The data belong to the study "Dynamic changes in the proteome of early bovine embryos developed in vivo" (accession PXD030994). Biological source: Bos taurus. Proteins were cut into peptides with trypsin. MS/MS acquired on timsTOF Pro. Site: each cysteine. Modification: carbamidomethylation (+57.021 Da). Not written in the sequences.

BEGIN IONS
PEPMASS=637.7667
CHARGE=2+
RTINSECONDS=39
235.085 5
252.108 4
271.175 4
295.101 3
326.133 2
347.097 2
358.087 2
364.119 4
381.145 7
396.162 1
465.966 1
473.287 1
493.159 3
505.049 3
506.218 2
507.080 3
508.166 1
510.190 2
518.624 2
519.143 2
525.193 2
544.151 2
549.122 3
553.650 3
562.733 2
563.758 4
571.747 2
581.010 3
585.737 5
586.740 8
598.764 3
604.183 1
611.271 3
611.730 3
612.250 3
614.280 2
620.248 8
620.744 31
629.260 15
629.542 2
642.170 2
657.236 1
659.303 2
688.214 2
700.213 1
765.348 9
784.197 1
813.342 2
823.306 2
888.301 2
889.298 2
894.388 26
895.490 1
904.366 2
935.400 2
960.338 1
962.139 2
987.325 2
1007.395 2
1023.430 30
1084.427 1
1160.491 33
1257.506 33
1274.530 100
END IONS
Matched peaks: 765.348: y6 | 894.388: y7 +E | 1023.430: y8 +E | 1160.491: y9 +H | 252.108: b2 +NH | 381.145: b3 +E | 510.190: b4 +E | 271.175: y2-NH3 | 571.747: y9-H2O^2+ | 364.119: b3-NH3 | 493.159: b4-NH3 | 629.260: prec-NH3^2+ | 1274.530: prec | 525.193: internal-HEEE
Match: NHEEEM[Oxidation]NSLR (0.90)
Mods: oxidation on M6; Monoisotopic mass: 1273.5357 Da; Intensity explained: 57%; Bond coverage: 4 of 9; Protein: Keratin, type I cytoskeletal 14 (KRT14, F1MC11); Taxon: Bos taurus